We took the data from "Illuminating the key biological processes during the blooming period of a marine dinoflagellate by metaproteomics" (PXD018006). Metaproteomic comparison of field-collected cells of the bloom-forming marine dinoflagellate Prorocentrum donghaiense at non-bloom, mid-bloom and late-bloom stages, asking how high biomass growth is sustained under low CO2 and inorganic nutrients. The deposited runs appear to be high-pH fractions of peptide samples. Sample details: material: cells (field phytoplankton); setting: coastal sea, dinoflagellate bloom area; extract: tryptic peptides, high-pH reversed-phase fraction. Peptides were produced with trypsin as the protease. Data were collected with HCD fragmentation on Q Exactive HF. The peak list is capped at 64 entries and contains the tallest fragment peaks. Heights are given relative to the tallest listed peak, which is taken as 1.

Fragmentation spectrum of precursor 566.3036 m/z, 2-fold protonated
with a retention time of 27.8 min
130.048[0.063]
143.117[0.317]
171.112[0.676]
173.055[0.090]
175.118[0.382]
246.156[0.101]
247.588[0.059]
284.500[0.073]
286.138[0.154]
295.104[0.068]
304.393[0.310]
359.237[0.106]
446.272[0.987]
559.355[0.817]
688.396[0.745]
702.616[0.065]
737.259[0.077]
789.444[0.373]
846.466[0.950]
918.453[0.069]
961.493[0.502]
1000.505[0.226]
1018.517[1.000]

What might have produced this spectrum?
LGDGTEISLAR
Estimated confidence: 99%

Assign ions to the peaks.
y1 175.12
y2 246.16
y3 359.24
y4 446.27
y5 559.36
y6 688.40
y7 789.44
y8 846.47
y9 961.49
y10 1018.52
b2 171.11
b3 286.14
y10-H2O 1000.51
a2 143.12
GD internal 173.06

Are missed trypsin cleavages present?
Zero.

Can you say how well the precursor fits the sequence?
The m/z calculates to 566.3039, so the error is -0.4 ppm.